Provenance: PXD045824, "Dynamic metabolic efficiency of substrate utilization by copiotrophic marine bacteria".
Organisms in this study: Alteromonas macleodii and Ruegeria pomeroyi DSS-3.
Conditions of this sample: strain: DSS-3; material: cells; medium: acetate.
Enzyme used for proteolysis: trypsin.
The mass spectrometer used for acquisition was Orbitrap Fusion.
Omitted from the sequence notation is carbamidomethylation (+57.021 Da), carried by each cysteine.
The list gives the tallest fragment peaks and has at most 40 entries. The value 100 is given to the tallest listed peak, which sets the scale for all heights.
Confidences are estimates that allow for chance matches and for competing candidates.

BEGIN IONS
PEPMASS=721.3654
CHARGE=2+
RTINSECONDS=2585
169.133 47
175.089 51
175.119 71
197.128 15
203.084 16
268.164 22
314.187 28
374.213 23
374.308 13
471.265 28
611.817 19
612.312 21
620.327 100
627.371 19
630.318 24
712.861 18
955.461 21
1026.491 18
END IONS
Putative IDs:
1. AMPVATEDRPAQR (confidence 90%)
Elemental formula: C59H100N20O20S
Calculated monoisotopic mass: 1440.7143 Da
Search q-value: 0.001
From protein: Uncharacterized protein (SPO0300, Q5LX80)
Species: Ruegeria pomeroyi
Precursor neutral mass: 1440.716 Da
Peak annotations: PV-CO internal 169.133; a2 175.089; y1 175.119; PV internal 197.128; b2 203.084; PVA internal 268.164; y3 374.213; y4 471.265; y11-NH3++ 611.817; y11++ 620.327; y5 627.371; y8-NH3 955.461; y9-NH3 1026.491